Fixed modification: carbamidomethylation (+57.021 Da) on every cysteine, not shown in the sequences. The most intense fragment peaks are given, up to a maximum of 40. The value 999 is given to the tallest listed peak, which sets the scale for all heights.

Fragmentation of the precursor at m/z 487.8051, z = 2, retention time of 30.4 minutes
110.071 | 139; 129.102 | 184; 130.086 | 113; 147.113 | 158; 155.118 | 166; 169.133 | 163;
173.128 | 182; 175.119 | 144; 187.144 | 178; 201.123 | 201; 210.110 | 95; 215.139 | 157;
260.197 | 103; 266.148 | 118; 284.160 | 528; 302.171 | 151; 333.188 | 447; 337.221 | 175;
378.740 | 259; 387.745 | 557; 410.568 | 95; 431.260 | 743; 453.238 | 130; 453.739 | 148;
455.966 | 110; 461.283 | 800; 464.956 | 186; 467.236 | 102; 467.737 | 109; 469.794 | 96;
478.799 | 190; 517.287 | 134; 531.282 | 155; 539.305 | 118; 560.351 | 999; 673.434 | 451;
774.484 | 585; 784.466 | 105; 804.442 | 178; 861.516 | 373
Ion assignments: 175.119 (y1); 333.188 (y3); 461.283 (y4); 560.351 (y5); 673.434 (y6); 337.221 (y6++); 774.484 (y7); 387.745 (y7++); 861.516 (y8); 431.260 (y8++); 201.123 (b2); 302.171 (b3); 378.740 (y7-H2O++); 284.160 (b3-H2O); 173.128 (a2); 478.799 (p-H2O++); 187.144 (int(TL-CO)); 215.139 (int(TL))
Peptide call: LSTLVKGTR (secure, 99%)
Molecular formula: C42H79N13O13
Calculated mass: 973.5920 Da
Mass error: +3.7 ppm
Share of listed intensity explained: 71%
Measured neutral mass: 973.596 Da
Stretches of unproven order: G7-T8

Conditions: Source species: Homo sapiens. Frag. method: HCD.